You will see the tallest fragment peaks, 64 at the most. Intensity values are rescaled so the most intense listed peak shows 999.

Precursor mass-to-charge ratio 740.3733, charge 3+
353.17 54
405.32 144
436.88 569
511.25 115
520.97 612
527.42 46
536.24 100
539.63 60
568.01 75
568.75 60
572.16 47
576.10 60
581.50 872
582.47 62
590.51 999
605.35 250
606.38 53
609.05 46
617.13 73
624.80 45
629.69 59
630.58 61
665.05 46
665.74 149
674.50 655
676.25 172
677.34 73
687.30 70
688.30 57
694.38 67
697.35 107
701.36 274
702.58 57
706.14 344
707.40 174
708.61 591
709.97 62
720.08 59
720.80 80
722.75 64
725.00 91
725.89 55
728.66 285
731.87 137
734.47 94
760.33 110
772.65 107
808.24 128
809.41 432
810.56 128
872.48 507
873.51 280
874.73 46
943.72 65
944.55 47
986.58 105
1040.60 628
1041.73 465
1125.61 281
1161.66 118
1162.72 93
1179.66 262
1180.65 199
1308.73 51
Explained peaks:
- y5, 605.35
- y6, 676.25
- y8, 872.48
- y8++, 436.88
- y10, 1040.60
- y10++, 520.97
- y14++, 706.14
- b4, 694.38
- b5, 809.41
- b5++, 405.32
- b7++, 511.25
- b9, 1179.66
- b9++, 590.51
- b11++, 674.50
- b13++, 772.65
- b14++, 808.24
- b9-H2O, 1161.66
- b9-H2O++, 581.50
- prec-H2O+++, 734.47
- b5 isotope, 810.56
- y8 isotope, 873.51
- y10 isotope, 1041.73
- b9-H2O isotope, 1162.72
- b9 isotope, 1180.65
Match: (tmt)-QHQADPDGTPAPVAPAFDR (secure, 99%)
Elemental formula: C94[13C]4H148N27[15N]O31
Calculated mass: 2218.0970 Da
Share of listed intensity explained: 67%
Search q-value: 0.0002
From protein: Sperm flagellar protein 2 (PAPYR_6105, A0ABQ8UKY8)
Residues: 1413-1431
Measured neutral mass: 2218.098 Da
Residues whose order the peaks leave open: Q1-A4, P6-D7, G8-T9, P10-A11, P12-V13, P15-R19

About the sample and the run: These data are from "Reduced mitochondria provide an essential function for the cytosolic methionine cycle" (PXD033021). Biological source: Paratrimastix pyriformis. Experimental condition: material: cells; tmt channels: differential centrifugation subcellular fractions (LOPIT). Digestion of the proteins employed trypsin. Acquisition details: instrument Orbitrap Fusion, fragmentation CID. Fragments were measured at unit resolution, so match them within 0.5 m/z.